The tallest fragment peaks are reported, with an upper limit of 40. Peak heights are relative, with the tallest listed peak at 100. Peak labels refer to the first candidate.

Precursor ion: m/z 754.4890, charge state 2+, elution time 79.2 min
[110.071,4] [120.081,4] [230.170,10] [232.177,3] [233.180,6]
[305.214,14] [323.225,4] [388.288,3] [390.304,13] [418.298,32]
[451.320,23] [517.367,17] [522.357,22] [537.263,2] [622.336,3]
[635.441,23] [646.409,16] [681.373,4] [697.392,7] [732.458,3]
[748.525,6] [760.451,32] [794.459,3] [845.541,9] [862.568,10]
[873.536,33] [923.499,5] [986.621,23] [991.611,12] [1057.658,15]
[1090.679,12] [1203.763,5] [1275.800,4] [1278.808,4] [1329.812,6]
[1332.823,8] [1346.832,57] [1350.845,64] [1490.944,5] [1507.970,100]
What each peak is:
  451.320 y1
  522.357 y2
  635.441 y3
  748.525 y4
  862.568 y5
  991.611 y6
  1090.679 y7
  418.298 b1
  517.367 b2
  646.409 b3
  760.451 b4
  873.536 b5
  986.621 b6
  1057.658 b7
  845.541 y5-NH3
  390.304 a1
  732.458 a4
  1507.970 p
  305.214 intact tag
Putative peptide: (tmtpro)-LVENILAK(tmtpro) 0.99
Molecular formula: C57[13C]14H124N12[15N]4O18
Monoisotopic mass: 1506.9631 Da
Intensity explained: 66%
Cleavages seen: 7 of 7
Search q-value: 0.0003

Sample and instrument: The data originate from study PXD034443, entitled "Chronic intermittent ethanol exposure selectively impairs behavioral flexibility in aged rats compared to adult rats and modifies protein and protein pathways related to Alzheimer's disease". Organism of origin: Rattus norvegicus. The sample was digested using trypsin. Which instrument? Q Exactive HF.